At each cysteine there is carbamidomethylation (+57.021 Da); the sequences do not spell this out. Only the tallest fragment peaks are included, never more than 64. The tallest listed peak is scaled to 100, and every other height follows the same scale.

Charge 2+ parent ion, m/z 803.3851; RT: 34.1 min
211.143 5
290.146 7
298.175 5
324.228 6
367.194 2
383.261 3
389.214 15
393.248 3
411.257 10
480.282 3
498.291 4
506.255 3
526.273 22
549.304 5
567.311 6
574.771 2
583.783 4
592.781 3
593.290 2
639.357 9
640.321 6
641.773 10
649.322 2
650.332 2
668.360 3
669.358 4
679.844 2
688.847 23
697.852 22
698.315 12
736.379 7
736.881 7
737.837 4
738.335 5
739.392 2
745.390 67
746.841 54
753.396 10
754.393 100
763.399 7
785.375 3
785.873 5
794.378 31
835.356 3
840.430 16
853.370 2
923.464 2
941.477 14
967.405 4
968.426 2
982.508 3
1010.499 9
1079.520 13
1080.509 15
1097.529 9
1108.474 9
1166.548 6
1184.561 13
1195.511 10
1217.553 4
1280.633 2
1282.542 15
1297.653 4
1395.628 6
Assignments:
* 290.146 = y2 +DR
* 389.214 = y3 +V
* 526.273 = y4 +H
* 639.357 = y5 +L
* 753.396 = y6 +N
* 840.430 = y7 +S
* 941.477 = y8 +T
* 1108.474 = y9 +S[+79.9663]
* 1195.511 = y10 +S
* 1282.542 = y11 +S
* 641.773 = y11++
* 1395.628 = y12 +I
* 698.315 = y12++
* 746.841 = y13++ +P
* 211.143 = b2 +LP
* 324.228 = b3 +I
* 411.257 = b4 +S
* 498.291 = b5 +S
* 853.370 = b8 +S[+79.9663]TS
* 967.405 = b9 +N
* 1217.553 = b11 +LH
* 736.379 = y6-NH3
* 923.464 = y8-H2O
* 1010.499 = y9-H3PO4
* 1097.529 = y10-H3PO4
* 1184.561 = y11-H3PO4
* 592.781 = y11-H3PO4++
* 1297.653 = y12-H3PO4
* 649.322 = y12-H3PO4++
* 697.852 = y13-H3PO4++
* 737.837 = y13-H2O++
* 738.335 = y13-NH3++
* 393.248 = b4-H2O
* 480.282 = b5-H2O
* 567.311 = b6-H3PO4
* 668.360 = b7-H3PO4
* 835.356 = b8-H2O
* 754.393 = precursor-H3PO4++
* 794.378 = precursor-H2O++
* 298.175 = int(PIS)
Best candidate: LPISSS[+79.9663]TSNLHVDR
Confidence in the match: 98%
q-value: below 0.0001; From protein: Tetratricopeptide repeat protein 7B (TTC7B, Q86TV6); Location: 155-168; Organism: Homo sapiens; Neutral mass: 1604.756 Da

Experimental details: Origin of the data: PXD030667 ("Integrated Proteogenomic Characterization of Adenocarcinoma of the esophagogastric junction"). organism=Homo sapiens. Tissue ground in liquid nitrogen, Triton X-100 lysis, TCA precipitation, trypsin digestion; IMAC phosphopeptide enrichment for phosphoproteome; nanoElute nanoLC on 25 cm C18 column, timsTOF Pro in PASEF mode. Proteins were subjected to digestion with trypsin.